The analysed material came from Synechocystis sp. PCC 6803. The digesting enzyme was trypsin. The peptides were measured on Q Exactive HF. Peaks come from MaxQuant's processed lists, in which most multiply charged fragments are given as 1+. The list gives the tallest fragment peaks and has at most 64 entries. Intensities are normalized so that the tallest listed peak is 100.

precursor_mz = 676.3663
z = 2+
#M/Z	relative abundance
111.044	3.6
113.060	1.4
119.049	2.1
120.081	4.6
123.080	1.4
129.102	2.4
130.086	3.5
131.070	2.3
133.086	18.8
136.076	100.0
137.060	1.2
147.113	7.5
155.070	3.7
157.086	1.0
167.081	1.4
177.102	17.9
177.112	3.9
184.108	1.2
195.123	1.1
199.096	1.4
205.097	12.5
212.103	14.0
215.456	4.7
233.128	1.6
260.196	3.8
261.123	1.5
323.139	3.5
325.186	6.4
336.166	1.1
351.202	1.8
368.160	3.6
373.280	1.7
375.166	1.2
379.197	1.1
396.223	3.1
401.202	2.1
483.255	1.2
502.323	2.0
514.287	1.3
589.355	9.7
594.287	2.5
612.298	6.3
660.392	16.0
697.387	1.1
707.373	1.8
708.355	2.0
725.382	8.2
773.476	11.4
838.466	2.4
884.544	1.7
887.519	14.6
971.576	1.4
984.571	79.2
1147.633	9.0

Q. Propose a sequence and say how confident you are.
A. GFYPNLASEIIK
Probability: 99%

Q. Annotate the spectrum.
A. [(120.08, "imm F"), (129.10, "y1-H2O"), (130.09, "y1-NH3"), (136.08, "imm Y"), (147.11, "y1"), (177.10, "a2"), (184.11, "int(PN-CO)"), (205.10, "b2"), (212.10, "int(PN)"), (233.13, "int(YP-CO)"), (260.20, "y2"), (261.12, "int(YP)"), (325.19, "int(PNL)"), (368.16, "b3"), (373.28, "y3"), (375.17, "int(YPN)"), (396.22, "int(PNLA)"), (401.20, "int(LASE)"), (483.26, "int(PNLAS)"), (502.32, "y4"), (589.36, "y5"), (612.30, "int(PNLASE)"), (660.39, "y6"), (773.48, "y7"), (887.52, "y8"), (984.57, "y9"), (1147.63, "y10")]